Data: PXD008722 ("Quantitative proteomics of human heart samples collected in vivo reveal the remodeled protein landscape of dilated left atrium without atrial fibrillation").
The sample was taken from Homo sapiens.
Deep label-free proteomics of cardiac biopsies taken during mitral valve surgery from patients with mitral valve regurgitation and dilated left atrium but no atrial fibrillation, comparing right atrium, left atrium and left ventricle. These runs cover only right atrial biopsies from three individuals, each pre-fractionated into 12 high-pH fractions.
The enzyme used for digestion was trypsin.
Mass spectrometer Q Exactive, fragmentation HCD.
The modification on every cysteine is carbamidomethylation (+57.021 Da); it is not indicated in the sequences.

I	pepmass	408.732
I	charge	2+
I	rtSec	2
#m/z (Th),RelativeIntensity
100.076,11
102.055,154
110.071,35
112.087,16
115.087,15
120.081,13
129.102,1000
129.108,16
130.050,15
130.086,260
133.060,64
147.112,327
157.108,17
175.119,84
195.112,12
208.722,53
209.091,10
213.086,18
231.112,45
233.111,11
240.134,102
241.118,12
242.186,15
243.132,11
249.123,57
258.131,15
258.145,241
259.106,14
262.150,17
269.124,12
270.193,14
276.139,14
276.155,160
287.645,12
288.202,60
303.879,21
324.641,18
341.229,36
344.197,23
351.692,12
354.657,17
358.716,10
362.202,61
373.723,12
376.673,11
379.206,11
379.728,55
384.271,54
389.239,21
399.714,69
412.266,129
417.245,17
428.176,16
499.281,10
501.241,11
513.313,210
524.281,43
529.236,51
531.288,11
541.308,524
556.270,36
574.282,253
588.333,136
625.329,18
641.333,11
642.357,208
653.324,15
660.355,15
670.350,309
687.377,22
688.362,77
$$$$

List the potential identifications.
RIAAEEK (firm)

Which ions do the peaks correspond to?
immonium E at 102.06, immonium R-NH3 at 112.09, y1-H2O at 129.10, y1-NH3 at 130.09, y1 at 147.11, y2-H2O at 258.15, b5-H2O^2+ at 262.15, b2 at 270.19, y2 at 276.16, b3 at 341.23, a4 at 384.27, b4 at 412.27, a5 at 513.31, b5-NH3 at 524.28, b5 at 541.31, a6 at 642.36, b6-NH3 at 653.32, y6 at 660.36, b6 at 670.35

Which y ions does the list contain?
y1, y2 and y6.

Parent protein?
MAP7 domain-containing protein 3 (MAP7D3, Q8IWC1), residues 124 to 130; number of other genes with the same peptide: 1.

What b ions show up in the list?
b2, b3, b4, b5 and b6.

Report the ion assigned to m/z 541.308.
The ion observed at m/z 541.308 is b5. It represents the first 5 residues (RIAAE), charge 1+.